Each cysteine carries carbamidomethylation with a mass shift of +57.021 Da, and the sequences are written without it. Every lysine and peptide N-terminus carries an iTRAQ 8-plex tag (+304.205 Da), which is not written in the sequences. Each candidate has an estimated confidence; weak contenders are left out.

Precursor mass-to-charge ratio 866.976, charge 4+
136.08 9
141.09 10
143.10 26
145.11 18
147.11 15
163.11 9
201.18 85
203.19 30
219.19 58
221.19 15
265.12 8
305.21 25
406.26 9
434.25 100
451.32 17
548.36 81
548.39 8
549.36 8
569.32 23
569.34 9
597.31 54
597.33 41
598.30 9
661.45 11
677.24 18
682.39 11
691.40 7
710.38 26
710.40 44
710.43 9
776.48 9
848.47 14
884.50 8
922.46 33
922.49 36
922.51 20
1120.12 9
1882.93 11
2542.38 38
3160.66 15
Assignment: EYIPDPEDKKPEGYDDIPK
Match confidence: almost certain, 99%
Other candidates: none close
PTMs: only the fixed ones
Monoisotopic mass: 3463.8797 Da
Share of listed intensity explained: 46%
Cleavages seen: 9 of 18
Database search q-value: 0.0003
Neutral mass: 3463.875 Da
Fragment matches:
  451.32 y1
  548.36 y2
  661.45 y3
  776.48 y4
  434.25 b1
  597.31 b2
  710.40 b3
  922.49 b5
  848.47 b9^2+
  406.26 a1
  569.32 a2
  677.24 internal PEGYDD
  136.08 imm(Y)
  305.21 tag ion

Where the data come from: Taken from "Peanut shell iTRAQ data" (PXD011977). Organism(s): Arachis hypogaea. Sample conditions: run type: fraction series; material: shell; extract: high-pH reversed-phase peptide fraction; itraq channels: mixed treatment conditions. Enzyme: trypsin. Run on TripleTOF 5600.